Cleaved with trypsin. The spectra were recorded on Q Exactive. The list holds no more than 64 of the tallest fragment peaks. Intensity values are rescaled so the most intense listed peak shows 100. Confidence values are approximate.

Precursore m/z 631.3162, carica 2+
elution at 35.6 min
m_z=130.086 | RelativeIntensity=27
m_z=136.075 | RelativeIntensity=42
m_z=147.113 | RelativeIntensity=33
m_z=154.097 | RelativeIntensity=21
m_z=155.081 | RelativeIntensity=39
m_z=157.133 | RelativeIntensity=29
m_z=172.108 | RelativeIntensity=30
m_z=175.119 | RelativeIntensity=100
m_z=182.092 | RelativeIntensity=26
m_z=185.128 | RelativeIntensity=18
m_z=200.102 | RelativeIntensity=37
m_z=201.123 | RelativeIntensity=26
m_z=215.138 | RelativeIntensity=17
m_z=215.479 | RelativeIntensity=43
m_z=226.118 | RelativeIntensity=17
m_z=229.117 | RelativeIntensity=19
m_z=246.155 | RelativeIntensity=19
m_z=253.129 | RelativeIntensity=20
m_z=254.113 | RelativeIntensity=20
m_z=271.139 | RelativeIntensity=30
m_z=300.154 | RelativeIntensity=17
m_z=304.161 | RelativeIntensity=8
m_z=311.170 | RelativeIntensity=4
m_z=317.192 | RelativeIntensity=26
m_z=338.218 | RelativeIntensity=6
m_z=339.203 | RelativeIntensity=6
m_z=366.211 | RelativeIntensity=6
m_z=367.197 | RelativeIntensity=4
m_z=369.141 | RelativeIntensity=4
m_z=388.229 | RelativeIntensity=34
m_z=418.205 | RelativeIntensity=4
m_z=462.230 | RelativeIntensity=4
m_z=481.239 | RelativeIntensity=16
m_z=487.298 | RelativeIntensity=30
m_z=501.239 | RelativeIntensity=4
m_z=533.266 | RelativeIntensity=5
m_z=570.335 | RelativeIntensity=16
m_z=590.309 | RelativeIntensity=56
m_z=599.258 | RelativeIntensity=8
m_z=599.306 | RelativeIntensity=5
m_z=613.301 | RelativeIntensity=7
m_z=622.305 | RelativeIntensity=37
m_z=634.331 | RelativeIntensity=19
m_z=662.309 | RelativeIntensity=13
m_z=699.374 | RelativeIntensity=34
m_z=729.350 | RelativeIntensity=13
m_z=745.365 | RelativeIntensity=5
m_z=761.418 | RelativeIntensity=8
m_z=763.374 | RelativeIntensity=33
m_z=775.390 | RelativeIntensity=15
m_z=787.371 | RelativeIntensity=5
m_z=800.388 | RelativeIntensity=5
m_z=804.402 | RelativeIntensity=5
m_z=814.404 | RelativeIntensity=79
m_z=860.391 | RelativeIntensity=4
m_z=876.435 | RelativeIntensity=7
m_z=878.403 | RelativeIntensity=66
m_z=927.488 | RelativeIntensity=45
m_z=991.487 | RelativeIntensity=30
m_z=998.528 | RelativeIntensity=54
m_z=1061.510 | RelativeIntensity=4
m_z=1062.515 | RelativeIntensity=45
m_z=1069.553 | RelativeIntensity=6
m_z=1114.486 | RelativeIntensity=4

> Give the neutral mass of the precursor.
With 1.00728 as the proton mass, (m/z − 1.00728) × 2 = 1260.618 Da.

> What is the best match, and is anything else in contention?
QAALDEM[Oxidation]VAAAR
How sure: almost certain, 99%
Alternatives: none in contention

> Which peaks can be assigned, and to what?
157.13 [internal AL-CO]; 172.11 [a2]; 175.12 [y1]; 182.09 [b2-H2O]; 185.13 [internal AL]; 200.10 [b2]; 201.12 [internal LD-CO]; 229.12 [internal LD]; 246.16 [y2]; 253.13 [b3-H2O]; 254.11 [b3-NH3]; 271.14 [b3]; 300.15 [internal ALD]; 317.19 [y3]; 366.21 [b4-H2O]; 367.20 [b4-NH3]; 388.23 [y4]; 481.24 [b5-H2O]; 487.30 [y5]; 570.34 [y6-CH4SO]; 622.31 [parent-H2O^2]; 634.33 [y6]; 699.37 [y7-CH4SO]; 745.37 [y7-H2O]; 763.37 [y7]; 814.40 [y8-CH4SO]; 860.39 [y8-H2O]; 878.40 [y8]; 927.49 [y9-CH4SO]; 991.49 [y9]; 998.53 [y10-CH4SO]; 1062.52 [y10]; 1069.55 [y11-CH4SO]